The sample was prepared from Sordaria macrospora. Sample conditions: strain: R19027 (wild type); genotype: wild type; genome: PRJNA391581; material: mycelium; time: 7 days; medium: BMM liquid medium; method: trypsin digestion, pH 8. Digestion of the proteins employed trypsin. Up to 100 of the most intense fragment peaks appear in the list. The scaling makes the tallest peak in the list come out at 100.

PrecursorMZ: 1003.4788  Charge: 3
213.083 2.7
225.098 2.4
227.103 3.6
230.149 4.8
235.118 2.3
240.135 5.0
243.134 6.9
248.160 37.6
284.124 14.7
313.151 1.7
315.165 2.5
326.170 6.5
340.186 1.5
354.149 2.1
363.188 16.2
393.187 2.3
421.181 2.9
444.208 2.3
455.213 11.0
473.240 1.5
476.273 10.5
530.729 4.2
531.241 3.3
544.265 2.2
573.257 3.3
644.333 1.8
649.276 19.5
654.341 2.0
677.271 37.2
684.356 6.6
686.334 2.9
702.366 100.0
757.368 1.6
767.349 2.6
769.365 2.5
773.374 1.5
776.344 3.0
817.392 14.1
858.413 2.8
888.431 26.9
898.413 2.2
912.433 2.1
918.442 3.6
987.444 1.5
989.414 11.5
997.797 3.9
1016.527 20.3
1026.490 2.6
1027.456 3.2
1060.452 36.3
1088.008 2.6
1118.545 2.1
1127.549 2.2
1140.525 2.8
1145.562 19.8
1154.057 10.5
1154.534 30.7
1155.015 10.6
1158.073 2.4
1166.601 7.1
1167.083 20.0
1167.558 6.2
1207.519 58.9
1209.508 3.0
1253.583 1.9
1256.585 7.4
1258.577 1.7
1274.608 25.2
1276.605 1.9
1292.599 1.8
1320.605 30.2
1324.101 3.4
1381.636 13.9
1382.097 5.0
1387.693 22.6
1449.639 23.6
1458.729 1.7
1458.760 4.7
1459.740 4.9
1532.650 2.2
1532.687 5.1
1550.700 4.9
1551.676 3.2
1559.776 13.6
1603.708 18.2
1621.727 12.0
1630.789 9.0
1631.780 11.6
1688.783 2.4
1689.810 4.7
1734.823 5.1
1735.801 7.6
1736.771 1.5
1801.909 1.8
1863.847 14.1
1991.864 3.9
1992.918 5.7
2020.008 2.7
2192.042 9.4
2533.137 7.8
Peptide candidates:
1) C[+39.9949]LPADHPSQAFLETALEEKADPEIDTK | medium
Measured neutral mass: 3007.415 Da
Interpreted peaks: 248.160 (y2), 363.188 (y3), 476.273 (y4), 702.366 (y6), 817.392 (y7), 888.431 (y8), 1016.527 (y9), 1145.562 (y10), 1274.608 (y11), 1387.693 (y12), 1458.729 (y13), 1559.776 (y14), 1801.909 (y16), 2020.008 (y18), 354.149 (b3), 677.271 (b6), 989.414 (b9), 1060.452 (b10), 530.729 (b10++), 1207.519 (b11), 1320.605 (b12), 1449.639 (b13), 1550.700 (b14), 1621.727 (b15), 1734.823 (b16), 1863.847 (b17), 1992.918 (b18), 2192.042 (b20), 2533.137 (b23), 230.149 (y2-H2O), 684.356 (y6-H2O), 1127.549 (y10-H2O), 1158.073 (y21-NH3++), 1532.687 (b14-H2O), 1603.708 (b15-H2O), 1088.008 (b20-NH3++), 1258.577 (b23-NH3++), 649.276 (a6), 997.797 (prec-NH3+++), 227.103 (int PE), 235.118 (int HP), 243.134 (int LE), 284.124 (int PAD), 313.151 (int PSQ), 315.165 (int KAD), 340.186 (int PEI), 421.181 (int PADH), 444.208 (int EKAD), 455.213 (int DPEI)